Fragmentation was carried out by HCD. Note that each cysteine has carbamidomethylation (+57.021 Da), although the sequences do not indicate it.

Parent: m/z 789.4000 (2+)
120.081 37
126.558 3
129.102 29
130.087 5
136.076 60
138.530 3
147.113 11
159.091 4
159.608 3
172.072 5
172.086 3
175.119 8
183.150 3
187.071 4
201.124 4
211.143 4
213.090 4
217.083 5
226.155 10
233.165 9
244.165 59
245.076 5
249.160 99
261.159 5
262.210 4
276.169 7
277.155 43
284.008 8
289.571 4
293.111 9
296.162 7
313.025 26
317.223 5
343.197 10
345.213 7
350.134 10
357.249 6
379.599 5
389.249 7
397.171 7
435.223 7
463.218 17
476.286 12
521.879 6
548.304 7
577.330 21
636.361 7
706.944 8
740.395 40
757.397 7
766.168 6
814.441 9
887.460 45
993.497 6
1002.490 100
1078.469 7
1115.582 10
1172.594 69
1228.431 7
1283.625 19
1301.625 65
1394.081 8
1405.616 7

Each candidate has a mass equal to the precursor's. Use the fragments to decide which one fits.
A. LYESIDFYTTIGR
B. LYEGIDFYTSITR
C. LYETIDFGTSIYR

Answer B: LYEGIDFYTSITR. Totals of matched b and y ions: 4 for A, 13 for B and 4 for C.

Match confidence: almost certain, 99%
Peak annotations:
120.081	Imm-F
136.076	Imm-Y
175.119	y1
187.071	internal EG
201.124	internal SI
249.160	a2
276.169	y2
277.155	b2
293.111	internal YE
350.134	internal YEG
389.249	y3
435.223	a4
463.218	b4
476.286	y4
577.330	y5
740.395	y6
887.460	y7
1002.490	y8
1115.582	y9
1172.594	y10
1283.625	y11-H2O
1301.625	y11